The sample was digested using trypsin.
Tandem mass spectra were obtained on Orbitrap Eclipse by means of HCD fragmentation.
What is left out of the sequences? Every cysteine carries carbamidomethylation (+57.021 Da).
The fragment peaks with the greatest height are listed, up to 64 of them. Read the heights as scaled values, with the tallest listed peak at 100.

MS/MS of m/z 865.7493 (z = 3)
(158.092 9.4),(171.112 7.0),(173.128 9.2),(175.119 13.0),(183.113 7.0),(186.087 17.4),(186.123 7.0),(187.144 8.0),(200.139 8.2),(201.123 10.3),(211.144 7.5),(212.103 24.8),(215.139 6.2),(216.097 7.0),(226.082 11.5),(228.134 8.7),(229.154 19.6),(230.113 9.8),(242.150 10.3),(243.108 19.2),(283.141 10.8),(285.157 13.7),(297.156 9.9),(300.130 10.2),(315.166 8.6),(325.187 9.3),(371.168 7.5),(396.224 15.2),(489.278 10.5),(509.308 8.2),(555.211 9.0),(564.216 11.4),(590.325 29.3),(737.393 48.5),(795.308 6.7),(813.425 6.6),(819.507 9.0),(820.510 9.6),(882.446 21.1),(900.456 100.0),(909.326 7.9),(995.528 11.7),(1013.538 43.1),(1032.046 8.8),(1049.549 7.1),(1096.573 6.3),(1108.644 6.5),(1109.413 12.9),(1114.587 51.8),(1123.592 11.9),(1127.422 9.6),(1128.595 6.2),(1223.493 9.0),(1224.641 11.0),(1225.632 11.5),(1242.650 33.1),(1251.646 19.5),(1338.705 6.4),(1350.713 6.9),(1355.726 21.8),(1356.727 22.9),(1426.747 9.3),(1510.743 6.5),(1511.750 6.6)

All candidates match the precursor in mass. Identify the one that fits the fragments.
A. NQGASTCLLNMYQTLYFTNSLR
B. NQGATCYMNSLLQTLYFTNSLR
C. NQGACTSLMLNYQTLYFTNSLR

B; NQGATCYMNSLLQTLYFTNSLR. Matched ions (b and y): 12 for A, 14 for B and 12 for C.

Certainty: 99%
Peak labels: 900.456 y7+ | 1114.587 y9+ | 737.393 y6+ | 1013.538 y8+ | 1242.650 y10+ | 590.325 y5+ | 212.103 internal QT-H2O | 1356.727 y11+ iso1 | 1355.726 y11+ | 882.446 y7-H2O+ | 243.108 b2+ | 186.087 internal QG | 175.119 y1+ | 1109.413 b10-H2O+ | 995.528 y8-H2O+ | 226.082 b2-NH3+ | 1224.641 y10-H2O+ | 489.278 y4+ | 242.150 internal LQ | 201.123 internal SL | 300.130 b3+ | 297.156 internal NSL-H2O | 230.113 internal QT | 1127.422 b10+ | 158.092 y1-NH3+ | 173.128 internal SL-CO | 315.166 internal NSL | 187.144 internal TL-CO | 909.326 b8-NH3+ | 371.168 b4+ | 216.097 internal TN | 183.113 internal SL-H2O | 795.308 b7+ | 1338.705 y11-NH3+ | 1096.573 y9-H2O+ | 215.139 internal TL